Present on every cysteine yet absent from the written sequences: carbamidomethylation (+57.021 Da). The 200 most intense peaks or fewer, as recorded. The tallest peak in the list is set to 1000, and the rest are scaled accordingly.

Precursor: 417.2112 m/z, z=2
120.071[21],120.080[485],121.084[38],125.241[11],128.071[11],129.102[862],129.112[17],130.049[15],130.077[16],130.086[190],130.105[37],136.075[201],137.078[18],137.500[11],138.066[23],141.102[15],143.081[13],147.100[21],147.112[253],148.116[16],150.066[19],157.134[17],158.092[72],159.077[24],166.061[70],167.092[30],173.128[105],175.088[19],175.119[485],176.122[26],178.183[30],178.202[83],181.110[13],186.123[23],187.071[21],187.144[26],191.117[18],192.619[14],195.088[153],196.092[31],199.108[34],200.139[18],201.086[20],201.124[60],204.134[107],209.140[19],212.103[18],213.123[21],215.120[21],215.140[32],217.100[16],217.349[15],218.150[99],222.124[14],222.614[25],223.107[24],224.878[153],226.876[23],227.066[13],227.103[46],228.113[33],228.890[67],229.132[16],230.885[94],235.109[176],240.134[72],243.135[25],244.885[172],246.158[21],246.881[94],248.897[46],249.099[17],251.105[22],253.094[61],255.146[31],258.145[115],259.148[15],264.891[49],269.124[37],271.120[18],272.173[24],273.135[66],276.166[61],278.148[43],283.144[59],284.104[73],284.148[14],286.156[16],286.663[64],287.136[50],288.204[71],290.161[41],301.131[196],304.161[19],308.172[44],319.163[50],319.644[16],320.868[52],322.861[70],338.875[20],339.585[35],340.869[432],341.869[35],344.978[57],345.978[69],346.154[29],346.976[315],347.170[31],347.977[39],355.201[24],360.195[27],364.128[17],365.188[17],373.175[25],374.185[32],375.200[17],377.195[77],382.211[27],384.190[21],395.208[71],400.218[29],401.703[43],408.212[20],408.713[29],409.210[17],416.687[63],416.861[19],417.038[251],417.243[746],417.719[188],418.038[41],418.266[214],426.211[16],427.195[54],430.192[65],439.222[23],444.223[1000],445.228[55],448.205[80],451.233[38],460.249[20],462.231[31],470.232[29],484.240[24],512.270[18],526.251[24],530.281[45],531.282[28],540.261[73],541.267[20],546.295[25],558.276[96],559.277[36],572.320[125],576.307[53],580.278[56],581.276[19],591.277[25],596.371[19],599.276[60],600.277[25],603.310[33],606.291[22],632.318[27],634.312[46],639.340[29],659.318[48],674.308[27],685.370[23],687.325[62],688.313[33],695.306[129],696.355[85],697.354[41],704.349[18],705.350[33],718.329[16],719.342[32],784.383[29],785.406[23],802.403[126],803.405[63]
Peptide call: HGLSYEK
Confidence in the match: high, 99%
Other contenders: none found
Matched intensity: 20%
Bond coverage: 6 of 6
Protein match: Coagulation factor V (F5, P12259)
Taxon: Homo sapiens
Observed mass: 832.408 Da
Order not fixed by the main ion series: none
Assigned peaks:
129.10 → y1-H2O+
130.09 → y1-NH3+
136.08 → Imm-Y
137.08 → Imm-Y isotope
147.11 → y1+
148.12 → y1+ isotope
167.09 → a2+
195.09 → b2+
196.09 → b2+ isotope
258.15 → y2-H2O+
259.15 → y2-H2O+ isotope
290.16 → b3-H2O+
308.17 → b3+
377.20 → b4-H2O+
395.21 → b4+
408.21 → precursor-H2O++
439.22 → y3+
526.25 → y4+
540.26 → b5-H2O+
541.27 → b5-H2O+ isotope
558.28 → b5+
559.28 → b5+ isotope
639.34 → y5+
696.36 → y6+
697.35 → y6+ isotope

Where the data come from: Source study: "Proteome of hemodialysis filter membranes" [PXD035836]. Sample organism: Homo sapiens. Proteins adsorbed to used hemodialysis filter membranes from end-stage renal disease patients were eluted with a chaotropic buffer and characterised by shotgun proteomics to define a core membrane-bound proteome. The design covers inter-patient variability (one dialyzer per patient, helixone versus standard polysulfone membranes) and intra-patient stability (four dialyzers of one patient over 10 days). Recorded for this sample: material: hemodialysis membrane eluate; clinical group: end stage renal disease; treatment: hemodialysis; extract: chaotropic buffer elution; method: Orbitrap Fusion Lumos. Protease used: trypsin. Fragmentation technique: HCD.